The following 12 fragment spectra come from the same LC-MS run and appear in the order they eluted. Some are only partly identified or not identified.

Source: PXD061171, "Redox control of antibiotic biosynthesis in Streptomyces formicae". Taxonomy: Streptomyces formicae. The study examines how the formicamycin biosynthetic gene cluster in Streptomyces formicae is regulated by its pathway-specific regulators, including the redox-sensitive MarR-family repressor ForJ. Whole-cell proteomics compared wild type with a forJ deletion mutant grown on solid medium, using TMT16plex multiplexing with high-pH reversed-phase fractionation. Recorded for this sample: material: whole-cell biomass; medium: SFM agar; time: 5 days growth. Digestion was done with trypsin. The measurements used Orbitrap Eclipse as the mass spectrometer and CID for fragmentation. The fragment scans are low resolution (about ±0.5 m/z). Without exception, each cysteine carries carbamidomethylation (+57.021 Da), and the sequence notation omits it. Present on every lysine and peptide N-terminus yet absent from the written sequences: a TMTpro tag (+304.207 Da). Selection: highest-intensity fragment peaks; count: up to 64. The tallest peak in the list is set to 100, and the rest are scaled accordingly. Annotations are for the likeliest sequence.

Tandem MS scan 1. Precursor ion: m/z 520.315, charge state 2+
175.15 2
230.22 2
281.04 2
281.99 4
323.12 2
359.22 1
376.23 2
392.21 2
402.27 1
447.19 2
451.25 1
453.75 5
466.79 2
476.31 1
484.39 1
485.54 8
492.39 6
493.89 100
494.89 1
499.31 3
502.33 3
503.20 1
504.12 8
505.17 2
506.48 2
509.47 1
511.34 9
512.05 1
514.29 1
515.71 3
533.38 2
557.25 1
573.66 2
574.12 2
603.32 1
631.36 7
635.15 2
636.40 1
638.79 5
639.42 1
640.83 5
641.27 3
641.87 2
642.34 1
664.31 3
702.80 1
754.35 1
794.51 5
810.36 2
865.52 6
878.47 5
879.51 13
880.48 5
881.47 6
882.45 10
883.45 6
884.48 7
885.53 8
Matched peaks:
511.34  p-H2O 2+
631.36  b4
865.52  b6
794.51  b5
664.31  y6
376.23  b1
175.15  y1
Rank 1: AAALYAR 0.65; alternatively anything else 0.35

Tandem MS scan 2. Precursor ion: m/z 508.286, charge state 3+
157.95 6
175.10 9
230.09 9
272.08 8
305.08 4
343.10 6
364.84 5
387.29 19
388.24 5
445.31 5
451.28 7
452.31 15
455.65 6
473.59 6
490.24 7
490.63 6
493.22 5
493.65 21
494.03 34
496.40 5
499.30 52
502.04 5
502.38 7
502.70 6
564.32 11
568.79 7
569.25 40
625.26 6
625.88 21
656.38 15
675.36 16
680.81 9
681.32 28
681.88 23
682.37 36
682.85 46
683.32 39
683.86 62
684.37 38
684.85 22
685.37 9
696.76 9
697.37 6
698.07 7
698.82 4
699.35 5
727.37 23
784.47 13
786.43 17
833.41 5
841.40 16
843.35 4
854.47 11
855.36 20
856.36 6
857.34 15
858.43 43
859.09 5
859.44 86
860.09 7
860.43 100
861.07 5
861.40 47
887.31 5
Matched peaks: nothing assigned
Rank 1: unidentified

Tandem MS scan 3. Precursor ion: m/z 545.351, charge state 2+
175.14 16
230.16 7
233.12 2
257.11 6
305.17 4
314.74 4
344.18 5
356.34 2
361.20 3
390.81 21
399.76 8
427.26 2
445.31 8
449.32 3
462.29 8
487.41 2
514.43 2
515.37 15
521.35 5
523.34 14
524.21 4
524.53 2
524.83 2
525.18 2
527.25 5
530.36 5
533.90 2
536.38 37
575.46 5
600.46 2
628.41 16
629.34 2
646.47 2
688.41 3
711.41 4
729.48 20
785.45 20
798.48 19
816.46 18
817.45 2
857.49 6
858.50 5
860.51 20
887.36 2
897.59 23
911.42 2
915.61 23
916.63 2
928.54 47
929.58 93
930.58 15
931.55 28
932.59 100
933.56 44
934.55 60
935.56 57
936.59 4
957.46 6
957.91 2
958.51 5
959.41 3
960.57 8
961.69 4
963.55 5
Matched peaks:
536.38  p-H2O 2+
915.61  b6
897.59  b6-H2O
729.48  b4
798.48  b5-H2O
816.46  b5
628.41  b3
175.14  y1
515.37  b2
445.31  y4-NH3
462.29  y4
257.11  y2-NH3
344.18  y3-NH3
575.46  y5
711.41  b4-H2O
361.20  y3
688.41  y6
916.63  b6 13C
817.45  b5 13C
487.41  a2
629.34  b3 13C
600.46  a3
Rank 1: PLLTSVR 0.90
Mods: only the fixed ones
Formula: C43[13C]7H89N11[15N]2O13
Order not shown by the fragments: none

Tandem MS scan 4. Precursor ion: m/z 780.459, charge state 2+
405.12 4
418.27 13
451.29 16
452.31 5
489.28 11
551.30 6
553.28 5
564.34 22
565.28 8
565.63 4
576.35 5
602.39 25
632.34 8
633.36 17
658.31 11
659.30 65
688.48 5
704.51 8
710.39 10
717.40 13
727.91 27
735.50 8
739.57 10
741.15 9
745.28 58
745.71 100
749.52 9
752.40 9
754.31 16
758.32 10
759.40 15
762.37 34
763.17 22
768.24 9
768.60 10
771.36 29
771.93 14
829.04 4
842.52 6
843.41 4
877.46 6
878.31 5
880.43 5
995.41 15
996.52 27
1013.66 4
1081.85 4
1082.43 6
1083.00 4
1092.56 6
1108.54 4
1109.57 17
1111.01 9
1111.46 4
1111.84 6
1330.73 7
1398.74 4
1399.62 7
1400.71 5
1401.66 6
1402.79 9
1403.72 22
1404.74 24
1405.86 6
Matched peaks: nothing assigned
Rank 1: unidentified

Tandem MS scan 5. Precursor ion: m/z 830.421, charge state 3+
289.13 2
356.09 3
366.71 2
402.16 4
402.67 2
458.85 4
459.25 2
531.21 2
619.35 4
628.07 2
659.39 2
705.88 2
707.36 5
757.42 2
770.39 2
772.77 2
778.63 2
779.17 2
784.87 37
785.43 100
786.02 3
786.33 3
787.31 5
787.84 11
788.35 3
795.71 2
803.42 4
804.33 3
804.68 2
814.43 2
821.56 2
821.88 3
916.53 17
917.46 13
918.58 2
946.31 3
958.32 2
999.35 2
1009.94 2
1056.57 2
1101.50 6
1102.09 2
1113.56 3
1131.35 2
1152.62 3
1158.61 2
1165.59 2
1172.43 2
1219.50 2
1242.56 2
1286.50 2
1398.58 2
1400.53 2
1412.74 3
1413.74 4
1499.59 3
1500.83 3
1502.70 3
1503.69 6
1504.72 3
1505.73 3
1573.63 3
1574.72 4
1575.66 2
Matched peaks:
785.43  b5-H2O
916.53  b6
917.46  b6 13C
787.84  y14 2+
803.42  b5
402.16  y3
619.35  b3
946.31  y8
1573.63  y14
1131.35  y10
289.13  y2
Rank 1: SVQLALPEESGQDDQDALNR 0.90
Mods: only the fixed ones
Formula: C97[13C]7H170N28[15N]2O40
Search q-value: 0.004
Protein match: non-specific serine/threonine protein kinase (KY5_2093, A0A291Q5U8)
Order not shown by the fragments: S1-Q3, L4-A5, P7-S10, G11-Q12, D13-A17, N19-R20

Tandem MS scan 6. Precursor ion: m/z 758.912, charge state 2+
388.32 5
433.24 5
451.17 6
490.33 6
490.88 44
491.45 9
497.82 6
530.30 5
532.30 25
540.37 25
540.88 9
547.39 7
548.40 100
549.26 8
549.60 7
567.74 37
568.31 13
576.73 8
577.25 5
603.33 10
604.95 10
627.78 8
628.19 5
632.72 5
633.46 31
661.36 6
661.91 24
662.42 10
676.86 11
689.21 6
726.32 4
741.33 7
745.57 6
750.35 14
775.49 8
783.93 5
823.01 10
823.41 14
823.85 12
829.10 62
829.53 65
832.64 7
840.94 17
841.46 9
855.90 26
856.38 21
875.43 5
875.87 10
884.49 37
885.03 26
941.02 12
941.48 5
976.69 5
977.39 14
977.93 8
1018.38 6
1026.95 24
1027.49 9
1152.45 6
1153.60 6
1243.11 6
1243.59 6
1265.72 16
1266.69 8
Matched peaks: nothing assigned
Rank 1: not identified

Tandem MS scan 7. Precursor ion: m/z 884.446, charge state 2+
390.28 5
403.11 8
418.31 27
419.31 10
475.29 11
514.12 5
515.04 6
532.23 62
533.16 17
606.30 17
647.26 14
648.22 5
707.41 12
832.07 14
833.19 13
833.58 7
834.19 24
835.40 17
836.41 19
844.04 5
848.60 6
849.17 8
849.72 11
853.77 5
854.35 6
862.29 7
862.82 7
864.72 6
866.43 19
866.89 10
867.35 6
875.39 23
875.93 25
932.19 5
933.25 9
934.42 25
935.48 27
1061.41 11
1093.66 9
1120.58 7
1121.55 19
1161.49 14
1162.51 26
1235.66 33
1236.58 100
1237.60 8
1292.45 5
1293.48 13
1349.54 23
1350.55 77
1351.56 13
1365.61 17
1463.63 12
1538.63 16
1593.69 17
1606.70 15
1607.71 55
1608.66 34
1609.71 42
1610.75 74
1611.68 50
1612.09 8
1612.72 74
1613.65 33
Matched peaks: nothing assigned
Rank 1: no reliable match

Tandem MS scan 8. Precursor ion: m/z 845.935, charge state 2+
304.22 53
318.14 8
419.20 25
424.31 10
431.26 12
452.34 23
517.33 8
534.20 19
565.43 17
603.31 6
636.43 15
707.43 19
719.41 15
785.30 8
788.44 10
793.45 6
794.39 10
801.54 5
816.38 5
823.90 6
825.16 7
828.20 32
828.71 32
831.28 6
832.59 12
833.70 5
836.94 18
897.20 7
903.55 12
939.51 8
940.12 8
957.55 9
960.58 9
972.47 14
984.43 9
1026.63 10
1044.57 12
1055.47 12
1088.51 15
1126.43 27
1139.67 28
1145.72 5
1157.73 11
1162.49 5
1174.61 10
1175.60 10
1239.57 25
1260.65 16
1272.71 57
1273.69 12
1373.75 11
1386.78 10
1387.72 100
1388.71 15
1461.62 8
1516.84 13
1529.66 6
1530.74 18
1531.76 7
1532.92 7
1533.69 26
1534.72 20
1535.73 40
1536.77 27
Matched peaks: nothing assigned
Rank 1: no confident match

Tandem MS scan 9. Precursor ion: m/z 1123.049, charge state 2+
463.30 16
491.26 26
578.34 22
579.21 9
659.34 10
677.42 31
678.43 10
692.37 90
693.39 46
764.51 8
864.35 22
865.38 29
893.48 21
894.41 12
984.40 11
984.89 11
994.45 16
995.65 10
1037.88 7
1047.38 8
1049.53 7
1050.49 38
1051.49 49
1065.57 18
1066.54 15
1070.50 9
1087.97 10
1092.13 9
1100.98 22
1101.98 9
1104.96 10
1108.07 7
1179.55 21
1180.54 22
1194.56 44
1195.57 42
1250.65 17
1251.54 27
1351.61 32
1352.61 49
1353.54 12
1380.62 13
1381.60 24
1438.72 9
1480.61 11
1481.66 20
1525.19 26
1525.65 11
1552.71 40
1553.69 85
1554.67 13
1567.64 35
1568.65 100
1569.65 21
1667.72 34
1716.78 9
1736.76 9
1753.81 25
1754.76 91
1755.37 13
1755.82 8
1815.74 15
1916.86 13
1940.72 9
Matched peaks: nothing assigned
Rank 1: unassigned

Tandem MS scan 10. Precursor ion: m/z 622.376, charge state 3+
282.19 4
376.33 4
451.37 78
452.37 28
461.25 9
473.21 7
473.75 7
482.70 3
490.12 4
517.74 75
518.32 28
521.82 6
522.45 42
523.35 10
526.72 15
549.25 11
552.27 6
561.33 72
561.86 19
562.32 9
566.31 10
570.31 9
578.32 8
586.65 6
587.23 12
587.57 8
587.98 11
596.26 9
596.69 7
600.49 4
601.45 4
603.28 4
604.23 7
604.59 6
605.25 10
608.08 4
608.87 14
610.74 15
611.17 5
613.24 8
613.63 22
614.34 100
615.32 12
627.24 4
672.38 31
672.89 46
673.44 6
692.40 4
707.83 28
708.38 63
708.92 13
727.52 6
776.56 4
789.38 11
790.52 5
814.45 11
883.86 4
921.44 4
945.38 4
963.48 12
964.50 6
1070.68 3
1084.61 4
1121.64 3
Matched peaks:
451.37  y1
708.38  b11 2+
522.45  y2
672.38  b10 2+
452.37  y1 13C
963.48  b6
587.23  b2-H2O or b8 2+
789.38  b4
523.35  y2 13C
605.25  b2
964.50  b6 13C
790.52  b4 13C
692.40  y4
Rank 1: NWAISSPLAVAK 0.80; alternatively anything else 0.20

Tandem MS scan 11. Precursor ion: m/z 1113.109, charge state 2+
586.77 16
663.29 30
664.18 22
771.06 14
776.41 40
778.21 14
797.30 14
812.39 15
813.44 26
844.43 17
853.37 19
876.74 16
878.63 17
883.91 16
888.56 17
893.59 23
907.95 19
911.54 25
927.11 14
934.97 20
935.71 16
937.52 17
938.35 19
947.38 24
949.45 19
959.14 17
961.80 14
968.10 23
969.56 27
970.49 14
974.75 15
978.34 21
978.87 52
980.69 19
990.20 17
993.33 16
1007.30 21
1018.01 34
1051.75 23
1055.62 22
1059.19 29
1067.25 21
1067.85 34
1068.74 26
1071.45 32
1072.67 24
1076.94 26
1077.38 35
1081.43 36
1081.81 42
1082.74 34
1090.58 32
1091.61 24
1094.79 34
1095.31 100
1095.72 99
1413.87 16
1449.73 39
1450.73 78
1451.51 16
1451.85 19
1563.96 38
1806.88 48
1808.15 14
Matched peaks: nothing assigned
Rank 1: no reliable match

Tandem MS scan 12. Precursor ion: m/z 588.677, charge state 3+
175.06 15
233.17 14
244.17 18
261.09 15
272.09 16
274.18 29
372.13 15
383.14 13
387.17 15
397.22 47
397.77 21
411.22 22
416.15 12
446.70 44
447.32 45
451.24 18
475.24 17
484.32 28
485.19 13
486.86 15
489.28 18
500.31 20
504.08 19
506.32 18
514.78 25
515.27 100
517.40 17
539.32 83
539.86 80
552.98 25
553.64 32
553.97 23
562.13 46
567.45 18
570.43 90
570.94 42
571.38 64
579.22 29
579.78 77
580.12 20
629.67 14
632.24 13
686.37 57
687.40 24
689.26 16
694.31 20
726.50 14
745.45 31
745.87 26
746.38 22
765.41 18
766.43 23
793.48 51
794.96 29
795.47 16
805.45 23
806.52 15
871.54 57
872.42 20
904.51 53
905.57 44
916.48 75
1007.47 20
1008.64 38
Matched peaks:
539.32  b8 2+
686.37  y6
871.54  y8
793.48  b5
745.45  b12 2+
274.18  y2
794.96  b13 2+
687.40  y6 13C
500.31  y4
872.42  y8 13C
694.31  b4
504.08  b7 2+
689.26  b11 2+
387.17  y3
175.06  y1
632.24  b10 2+
Rank 1: FGGQVVNAGEILVR picked at isotope +1 0.90
Mods: only the fixed ones
Formula: C73[13C]7H132N20[15N]2O22
Order not shown by the fragments: F1-Q4, G9-E10